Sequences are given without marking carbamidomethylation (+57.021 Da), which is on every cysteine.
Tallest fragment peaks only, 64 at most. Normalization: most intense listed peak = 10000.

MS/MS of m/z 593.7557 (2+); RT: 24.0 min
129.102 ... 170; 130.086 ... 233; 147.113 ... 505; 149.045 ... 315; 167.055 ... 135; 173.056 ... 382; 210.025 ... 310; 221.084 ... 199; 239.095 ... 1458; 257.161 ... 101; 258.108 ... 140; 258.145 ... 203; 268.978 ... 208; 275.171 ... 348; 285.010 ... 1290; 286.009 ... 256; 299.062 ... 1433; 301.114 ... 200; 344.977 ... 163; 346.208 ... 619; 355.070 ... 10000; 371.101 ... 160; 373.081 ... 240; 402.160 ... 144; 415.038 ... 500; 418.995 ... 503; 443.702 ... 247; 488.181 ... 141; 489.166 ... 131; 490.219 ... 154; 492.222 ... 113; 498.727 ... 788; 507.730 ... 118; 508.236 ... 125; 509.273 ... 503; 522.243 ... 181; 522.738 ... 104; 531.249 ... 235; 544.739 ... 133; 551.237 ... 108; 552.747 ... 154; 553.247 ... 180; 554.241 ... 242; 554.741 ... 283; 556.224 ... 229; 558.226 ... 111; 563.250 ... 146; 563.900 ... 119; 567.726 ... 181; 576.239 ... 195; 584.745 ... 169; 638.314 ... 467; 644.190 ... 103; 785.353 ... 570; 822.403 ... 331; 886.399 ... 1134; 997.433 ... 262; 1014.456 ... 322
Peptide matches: {"(carb)-EQTM(ox)EYAQK": "90%"}
Mods: carbamylation on the N-terminus and oxidation on M4 | Formula: C48H75N13O20S | Error: -0.3 ppm | Intensity explained: 28% | Bonds covered: 8 of 8 | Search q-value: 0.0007 | Protein's organism: Dehalococcoides mccartyi | Observed mass: 1185.497 Da | Residues whose order the peaks leave open: none
Annotated peaks:
147.113  y1
275.171  y2
346.208  y3
509.273  y4
638.314  y5
785.353  y6
886.399  y7
443.702  y7^2
1014.456  y8
507.730  y8^2
173.056  b1
301.114  b2
402.160  b3
129.102  y1-H2O
130.086  y1-NH3
257.161  y2-H2O
258.145  y2-NH3
822.403  y7-CH4SO
997.433  y8-NH3
498.727  y8-H2O^2
584.745  precursor-H2O^2
508.236  y8^2 iso1

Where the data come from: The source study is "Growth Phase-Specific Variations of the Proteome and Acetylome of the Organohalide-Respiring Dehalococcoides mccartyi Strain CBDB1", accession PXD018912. Sample organism: Dehalococcoides mccartyi CBDB1. Experimental condition: strain: CBDB1; material: cells; medium: carbonate-buffered synthetic medium with acetate, hydrogen and 1,2,3-trichlorobenzene. Digestion enzyme: trypsin.